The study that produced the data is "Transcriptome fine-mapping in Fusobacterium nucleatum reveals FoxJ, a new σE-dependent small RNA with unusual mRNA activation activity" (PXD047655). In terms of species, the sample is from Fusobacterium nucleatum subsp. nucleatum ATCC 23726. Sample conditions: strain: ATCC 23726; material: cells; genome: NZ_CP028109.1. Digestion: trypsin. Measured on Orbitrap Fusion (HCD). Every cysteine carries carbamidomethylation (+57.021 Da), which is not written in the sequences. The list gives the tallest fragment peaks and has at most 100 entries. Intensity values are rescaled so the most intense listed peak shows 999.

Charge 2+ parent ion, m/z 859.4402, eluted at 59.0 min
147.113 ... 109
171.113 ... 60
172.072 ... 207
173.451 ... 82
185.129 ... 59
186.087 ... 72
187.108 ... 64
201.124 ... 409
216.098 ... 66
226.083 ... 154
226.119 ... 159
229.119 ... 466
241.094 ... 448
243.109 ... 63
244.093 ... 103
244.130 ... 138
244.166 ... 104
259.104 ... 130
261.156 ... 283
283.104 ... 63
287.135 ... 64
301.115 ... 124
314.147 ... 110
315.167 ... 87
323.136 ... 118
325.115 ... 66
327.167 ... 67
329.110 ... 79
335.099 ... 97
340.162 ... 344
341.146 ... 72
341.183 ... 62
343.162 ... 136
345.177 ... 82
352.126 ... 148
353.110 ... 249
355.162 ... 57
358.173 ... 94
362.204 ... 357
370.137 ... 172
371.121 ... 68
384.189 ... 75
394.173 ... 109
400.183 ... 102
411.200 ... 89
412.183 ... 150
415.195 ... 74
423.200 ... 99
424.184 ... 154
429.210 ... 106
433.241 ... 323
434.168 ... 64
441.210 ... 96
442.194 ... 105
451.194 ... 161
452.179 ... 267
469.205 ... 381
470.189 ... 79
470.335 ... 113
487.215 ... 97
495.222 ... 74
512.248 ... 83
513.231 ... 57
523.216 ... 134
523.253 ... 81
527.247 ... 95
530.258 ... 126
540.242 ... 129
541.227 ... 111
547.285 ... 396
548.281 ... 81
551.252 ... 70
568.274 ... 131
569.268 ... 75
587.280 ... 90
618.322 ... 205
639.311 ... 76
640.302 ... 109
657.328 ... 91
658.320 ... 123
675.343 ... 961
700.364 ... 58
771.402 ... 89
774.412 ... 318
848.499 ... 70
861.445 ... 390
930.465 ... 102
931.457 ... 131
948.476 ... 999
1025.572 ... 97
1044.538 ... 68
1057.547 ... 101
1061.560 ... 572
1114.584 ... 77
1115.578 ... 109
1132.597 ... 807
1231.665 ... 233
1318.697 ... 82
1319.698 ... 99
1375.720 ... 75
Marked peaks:
mz,ion
147.11,y1+ +K
261.16,y2+ +N
362.20,y3+ +T
433.24,y4+ +A
547.29,y5+ +N
618.32,y6+ +A
675.34,y7+ +G
774.41,y8+ +V
861.45,y9+ +S
948.48,y10+ +S
1061.56,y11+ +L
1132.60,y12+ +A
1231.67,y13+ +V
1318.70,y14+ +S
1375.72,y15+ +G
229.12,b2+ +VE
343.16,b3+ +N
400.18,b4+ +G
487.22,b5+ +S
657.33,b7+ +VA
244.13,y2-NH3+
345.18,y3-NH3+
530.26,y5-NH3+
658.32,y7-NH3+
930.47,y10-H2O+
931.46,y10-NH3+
1044.54,y11-NH3+
1114.58,y12-H2O+
1115.58,y12-NH3+
469.21,b5-H2O+
470.19,b5-NH3+
568.27,b6-H2O+
639.31,b7-H2O+
201.12,a2+
315.17,a3+
171.11,internal VA
172.07,internal NG
185.13,internal AL
186.09,internal AN
187.11,internal SV
216.10,internal TN
226.08,internal EN-H2O
241.09,internal NGS-H2O
243.11,internal GAN
244.09,internal EN
259.10,internal NGS
283.10,internal ENG-H2O
287.14,internal NAT
301.12,internal ENG
314.15,internal GANA
358.17,internal NGSV
1319.70,y14+ isotope
Putative peptide: VENGSVALSSVGANATNK
Posterior probability: 99%
Modified residues: none | Error: +0.9 ppm | Backbone bonds with an ion: 16 of 17 | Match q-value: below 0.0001 | Source protein: Outer membrane autotransporter barrel domain protein (HMPREF0397_1639, D5REK4) | Protein positions: 807-824 | Residues the ladder does not order: V1-E2